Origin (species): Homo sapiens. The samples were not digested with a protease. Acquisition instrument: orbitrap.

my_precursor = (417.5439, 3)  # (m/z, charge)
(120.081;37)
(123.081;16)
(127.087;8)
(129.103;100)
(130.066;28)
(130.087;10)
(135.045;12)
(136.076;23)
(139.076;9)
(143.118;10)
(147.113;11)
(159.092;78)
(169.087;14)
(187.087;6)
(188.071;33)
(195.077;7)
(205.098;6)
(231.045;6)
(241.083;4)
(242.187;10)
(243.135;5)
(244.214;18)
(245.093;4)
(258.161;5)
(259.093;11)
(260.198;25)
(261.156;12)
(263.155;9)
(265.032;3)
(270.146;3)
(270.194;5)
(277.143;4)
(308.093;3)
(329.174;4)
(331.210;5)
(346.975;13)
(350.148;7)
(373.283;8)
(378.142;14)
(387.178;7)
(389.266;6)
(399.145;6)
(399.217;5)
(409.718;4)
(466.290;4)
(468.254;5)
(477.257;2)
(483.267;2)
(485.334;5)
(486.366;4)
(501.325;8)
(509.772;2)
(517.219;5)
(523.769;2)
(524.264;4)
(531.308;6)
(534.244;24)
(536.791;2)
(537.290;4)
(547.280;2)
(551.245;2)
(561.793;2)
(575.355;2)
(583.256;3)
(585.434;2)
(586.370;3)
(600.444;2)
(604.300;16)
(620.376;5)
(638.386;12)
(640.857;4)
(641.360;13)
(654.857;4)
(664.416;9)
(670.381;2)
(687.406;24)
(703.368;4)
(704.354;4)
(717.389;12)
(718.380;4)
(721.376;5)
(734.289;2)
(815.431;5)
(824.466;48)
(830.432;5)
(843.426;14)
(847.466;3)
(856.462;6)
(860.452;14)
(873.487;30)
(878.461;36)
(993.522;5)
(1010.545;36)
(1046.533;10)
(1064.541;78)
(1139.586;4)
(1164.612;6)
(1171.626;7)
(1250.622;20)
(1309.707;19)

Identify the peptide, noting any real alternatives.
[Gln->pyro-Glu]-QEHRLGRWW
Certainty: confident
Competing matches: none in contention

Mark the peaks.
205.098 is y1, 547.280 is y3, 604.300 is y4, 717.389 is y5, 873.487 is y6, 1010.545 is y7, 1139.586 is y8, 241.083 is b2, 378.142 is b3, 534.244 is b4, 704.354 is b6, 860.452 is b7, 1046.533 is b8, 523.769 is b8 2+, 187.087 is y1-H2O, 856.462 is y6-NH3, 993.522 is y7-NH3, 517.219 is b4-NH3, 843.426 is b7-NH3, 350.148 is a3, 1250.622 is parent, 159.092 is W immonium

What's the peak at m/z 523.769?
The identity of the m/z 523.769 peak is b8 2+: the first 8 residues (QEHRLGRW), charge 2+.

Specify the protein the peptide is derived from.
U3 small nucleolar RNA-interacting protein 2 (RRP9, O43818), residues 442 to 450.